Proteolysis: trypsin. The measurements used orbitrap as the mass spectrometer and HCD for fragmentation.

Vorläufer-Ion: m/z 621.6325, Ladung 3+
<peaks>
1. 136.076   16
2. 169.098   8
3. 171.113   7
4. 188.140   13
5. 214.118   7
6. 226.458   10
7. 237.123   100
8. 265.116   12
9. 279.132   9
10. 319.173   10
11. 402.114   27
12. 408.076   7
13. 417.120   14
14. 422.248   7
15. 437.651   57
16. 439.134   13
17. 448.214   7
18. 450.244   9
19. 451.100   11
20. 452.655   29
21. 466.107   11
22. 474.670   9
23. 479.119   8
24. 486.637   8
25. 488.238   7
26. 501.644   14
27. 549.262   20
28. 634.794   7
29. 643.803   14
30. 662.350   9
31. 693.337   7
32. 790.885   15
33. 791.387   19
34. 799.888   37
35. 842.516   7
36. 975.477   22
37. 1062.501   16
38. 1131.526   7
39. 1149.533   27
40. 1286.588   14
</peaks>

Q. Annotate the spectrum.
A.
y3: 319.173
y4: 448.214
y5: 549.262
y6: 662.350
y7: 791.387
y9: 975.477
y9++: 488.238
y10: 1062.501
y11: 1149.533
y12: 1286.588
y12++: 643.803
y13++: 693.337
y16++: 799.888
b2: 265.116
y11-H2O: 1131.526
y12-H2O++: 634.794
y16-H2O++: 790.885
a2: 237.123
GGV internal: 214.118
imm. Y: 136.076

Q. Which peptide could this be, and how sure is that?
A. TYGGVVHSSPSELTESGR (firm, 99%)

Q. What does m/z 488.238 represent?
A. It is y9++ at m/z 488.238: the last 9 residues (PSELTESGR), charge 2+.

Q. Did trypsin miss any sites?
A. Count: 0.

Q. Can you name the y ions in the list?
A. y3, y4, y5, y6, y7, y9, y10, y11, y12, y13 and y16.

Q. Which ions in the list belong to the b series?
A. b2.